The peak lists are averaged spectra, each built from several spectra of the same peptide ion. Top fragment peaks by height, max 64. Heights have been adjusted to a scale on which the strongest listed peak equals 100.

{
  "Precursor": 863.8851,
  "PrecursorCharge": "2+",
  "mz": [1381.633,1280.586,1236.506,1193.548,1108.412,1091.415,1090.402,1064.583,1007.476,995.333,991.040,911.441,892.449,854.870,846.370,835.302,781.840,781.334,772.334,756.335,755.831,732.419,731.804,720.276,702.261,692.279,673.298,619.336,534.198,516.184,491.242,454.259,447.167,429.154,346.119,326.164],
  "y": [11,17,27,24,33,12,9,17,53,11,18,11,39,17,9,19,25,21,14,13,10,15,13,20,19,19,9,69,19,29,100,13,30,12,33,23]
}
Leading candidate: SEETSWDC[+57.0215]LKPEVF, 0.99
PTMs: carbamidomethylation on C8
Molecular formula: C76H111N17O27S
Calculated monoisotopic mass: 1725.7556 Da
Intensity explained: 91%
Order taken from the database: S1-E2, P11-E12
Ions assigned: 326.164 PEV internal; 346.119 b_3+; 429.154 b_4-H2O+; 447.167 b_4+; 454.259 KPEV internal; 491.242 y_4+; 516.184 b_5-H2O+; 534.198 b_5+; 619.336 y_5+; 692.279 a_6+; 702.261 b_6-H2O+; 720.276 b_6+; 731.804 b_12++; 732.419 y_6+; 755.831 y_12++; 756.335 y_12++ M+1; 772.334 b_13-H2O++; 781.334 b_13++; 781.840 b_13++ M+1; 835.302 b_7+; 854.870 prec-H2O++; 892.449 y_7+; 995.333 b_8+; 1007.476 y_8+; 1090.402 b_9-H2O+; 1108.412 b_9+; 1193.548 y_9+; 1236.506 b_10+; 1280.586 y_10+; 1381.633 y_11+

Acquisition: Derived from Zea mays. MS2 fragmentation method: CID.